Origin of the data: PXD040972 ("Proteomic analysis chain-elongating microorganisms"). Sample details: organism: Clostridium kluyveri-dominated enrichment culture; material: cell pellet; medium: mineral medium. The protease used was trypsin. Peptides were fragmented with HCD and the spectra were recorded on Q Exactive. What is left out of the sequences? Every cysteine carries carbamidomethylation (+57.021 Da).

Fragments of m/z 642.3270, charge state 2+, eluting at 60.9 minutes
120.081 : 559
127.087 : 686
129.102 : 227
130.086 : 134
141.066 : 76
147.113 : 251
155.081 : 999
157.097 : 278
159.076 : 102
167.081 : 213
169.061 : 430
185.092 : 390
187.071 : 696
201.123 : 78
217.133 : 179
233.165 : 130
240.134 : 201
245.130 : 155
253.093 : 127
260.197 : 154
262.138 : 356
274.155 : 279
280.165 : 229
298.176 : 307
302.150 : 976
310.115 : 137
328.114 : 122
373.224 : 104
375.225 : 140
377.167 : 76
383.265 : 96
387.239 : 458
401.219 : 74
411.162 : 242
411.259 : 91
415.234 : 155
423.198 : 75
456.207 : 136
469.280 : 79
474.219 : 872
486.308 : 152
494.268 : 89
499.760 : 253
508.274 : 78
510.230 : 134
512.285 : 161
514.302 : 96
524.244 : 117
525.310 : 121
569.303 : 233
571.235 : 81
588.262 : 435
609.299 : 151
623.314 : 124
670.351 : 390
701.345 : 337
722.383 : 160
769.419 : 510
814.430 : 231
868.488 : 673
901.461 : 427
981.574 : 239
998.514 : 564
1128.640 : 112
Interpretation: EGVPSIINPDDK (0.99)
Monoisotopic mass: 1282.6405 Da
Precursor error: -0.8 ppm
Share of listed intensity explained: 38%
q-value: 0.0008
Neutral mass: 1282.639 Da
Ions assigned:
| m/z | ion |
|---|---|
| 147.113 | y1 |
| 262.138 | y2 |
| 377.167 | y3 |
| 474.219 | y4 |
| 588.262 | y5 |
| 701.345 | y6 |
| 814.430 | y7 |
| 901.461 | y8 |
| 998.514 | y9 |
| 499.760 | y9++ |
| 187.071 | b2 |
| 129.102 | y1-H2O |
| 130.086 | y1-NH3 |
| 456.207 | y4-H2O |
| 571.235 | y5-NH3 |
| 169.061 | b2-H2O |
| 159.076 | a2 |
| 280.165 | int. PSI-H2O |
| 298.176 | int. PSI |
| 328.114 | int. PDD |
| 411.259 | int. PSII |